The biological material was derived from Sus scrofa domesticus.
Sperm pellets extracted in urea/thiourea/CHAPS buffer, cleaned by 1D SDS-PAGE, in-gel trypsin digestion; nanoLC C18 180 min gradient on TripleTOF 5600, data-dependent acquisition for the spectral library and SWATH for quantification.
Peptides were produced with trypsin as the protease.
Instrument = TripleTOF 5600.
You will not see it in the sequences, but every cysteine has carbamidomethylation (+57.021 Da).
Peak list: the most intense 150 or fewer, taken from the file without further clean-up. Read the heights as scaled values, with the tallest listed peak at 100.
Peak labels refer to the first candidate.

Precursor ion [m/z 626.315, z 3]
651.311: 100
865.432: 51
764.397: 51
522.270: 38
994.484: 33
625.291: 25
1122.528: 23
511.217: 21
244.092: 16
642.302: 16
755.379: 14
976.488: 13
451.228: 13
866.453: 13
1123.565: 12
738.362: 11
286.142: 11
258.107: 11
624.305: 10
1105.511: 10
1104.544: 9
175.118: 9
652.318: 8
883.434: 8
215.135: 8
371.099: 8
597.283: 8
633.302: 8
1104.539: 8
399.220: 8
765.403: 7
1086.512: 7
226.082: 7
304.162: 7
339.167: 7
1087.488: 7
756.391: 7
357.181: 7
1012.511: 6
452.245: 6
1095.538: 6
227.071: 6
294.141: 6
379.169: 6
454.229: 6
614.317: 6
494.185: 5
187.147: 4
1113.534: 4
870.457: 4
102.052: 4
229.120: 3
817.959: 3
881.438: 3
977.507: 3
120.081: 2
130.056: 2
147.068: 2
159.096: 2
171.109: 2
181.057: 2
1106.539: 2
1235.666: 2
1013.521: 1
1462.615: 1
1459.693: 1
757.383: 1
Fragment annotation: y1 +R 175.118, y2 +E 304.162, y3 +F 451.228, y4 +A 522.270, y5 +E 651.311, y6 +L 764.397, y7 +T 865.432, y8 +E 994.484, y9 +Q 1122.528, b2 +EN 244.092, b3 +I 357.181, b6 +GDL 642.302, b7 +I 755.379, b8 +Q 883.434, b9 +E 1012.511, b10 +T 1113.534, y5-H2O 633.302, y8-H2O 976.488, y9-H2O 1104.539, y9-NH3 1105.511, b2-H2O 226.082, b3-H2O 339.167, b5-H2O 511.217, b6-H2O 624.305, b7-NH3 738.362, b10-H2O 1095.538, a6 614.317, int. QE 258.107, int. IGDL 399.220, imm F 120.081, y5 isotope 652.318, y6 isotope 765.403, b9 isotope 1013.521
Peptide call: ENIGDLIQETLEAFER
Estimated probability: 99%
Calculated mass: 1875.9214 Da
Precursor neutral mass: 1875.923 Da
Residues whose order the peaks leave open: E1-N2, G4-L6